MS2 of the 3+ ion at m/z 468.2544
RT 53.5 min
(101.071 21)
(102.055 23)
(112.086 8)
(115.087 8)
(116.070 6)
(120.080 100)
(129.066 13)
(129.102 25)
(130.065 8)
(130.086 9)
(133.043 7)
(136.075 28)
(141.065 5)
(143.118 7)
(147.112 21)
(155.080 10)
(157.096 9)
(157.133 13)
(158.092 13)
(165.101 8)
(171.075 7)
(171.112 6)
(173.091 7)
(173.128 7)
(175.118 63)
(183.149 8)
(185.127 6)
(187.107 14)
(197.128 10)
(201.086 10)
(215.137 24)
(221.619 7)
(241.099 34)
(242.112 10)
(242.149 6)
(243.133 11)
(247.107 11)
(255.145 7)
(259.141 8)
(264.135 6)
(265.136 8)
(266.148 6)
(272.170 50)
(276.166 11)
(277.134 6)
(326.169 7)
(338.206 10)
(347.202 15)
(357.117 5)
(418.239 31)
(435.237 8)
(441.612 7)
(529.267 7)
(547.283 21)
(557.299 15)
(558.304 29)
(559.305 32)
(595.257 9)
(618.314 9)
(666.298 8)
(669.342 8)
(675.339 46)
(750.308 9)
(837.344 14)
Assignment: EIISTAIGAEAATR
Confidence: 99%
Could also be: -
PTMs: none
Calculated monoisotopic mass: 1401.7464 Da
Share of listed intensity explained: 33%
Protein: Cation efflux system protein CzcA (czcA, A0A0K2GDU9)
Taxon: Nitrospira moscoviensis
Neutral mass: 1401.741 Da
Explained peaks:
(101.071 21) = n/a
(102.055 23) = a1
(112.086 8) = Imm-R-NH3
(115.087 8) = n/a
(116.070 6) = n/a
(120.080 100) = n/a
(129.066 13) = n/a
(129.102 25) = n/a
(130.065 8) = n/a
(130.086 9) = n/a
(133.043 7) = n/a
(136.075 28) = n/a
(141.065 5) = n/a
(143.118 7) = n/a
(147.112 21) = n/a
(155.080 10) = n/a
(157.096 9) = n/a
(157.133 13) = n/a
(158.092 13) = y1-NH3
(165.101 8) = y3-H2O 2+
(171.075 7) = n/a
(171.112 6) = n/a
(173.091 7) = n/a
(173.128 7) = n/a
(175.118 63) = y1
(183.149 8) = n/a
(185.127 6) = n/a
(187.107 14) = n/a
(197.128 10) = n/a
(201.086 10) = n/a
(215.137 24) = a2
(221.619 7) = n/a
(241.099 34) = n/a
(242.112 10) = n/a
(242.149 6) = int AIG
(243.133 11) = b2
(247.107 11) = n/a
(255.145 7) = n/a
(259.141 8) = y2-NH3
(264.135 6) = n/a
(265.136 8) = y5-H2O 2+
(266.148 6) = n/a
(272.170 50) = n/a
(276.166 11) = y2
(277.134 6) = n/a
(326.169 7) = n/a
(338.206 10) = b3-H2O
(347.202 15) = y3
(357.117 5) = n/a
(418.239 31) = y4
(435.237 8) = n/a
(441.612 7) = n/a
(529.267 7) = y5-H2O
(547.283 21) = y5
(557.299 15) = n/a
(558.304 29) = n/a
(559.305 32) = n/a
(595.257 9) = n/a
(618.314 9) = y6
(666.298 8) = n/a
(669.342 8) = n/a
(675.339 46) = y7
(750.308 9) = n/a
(837.344 14) = n/a

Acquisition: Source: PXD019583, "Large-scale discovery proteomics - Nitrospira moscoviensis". The sample was prepared from Nitrospira moscoviensis. The sample: run type: fraction series; strain: M-1; genome: NZ_CP011801.1; material: cells; medium: NOB mineral salts medium with nitrite; setting: membrane bioreactor, steady state; extract: soluble protein fraction, high pH reversed-phase fractionated; fraction: high pH fraction 3. Protease for the digest: trypsin. The data come from Q Exactive.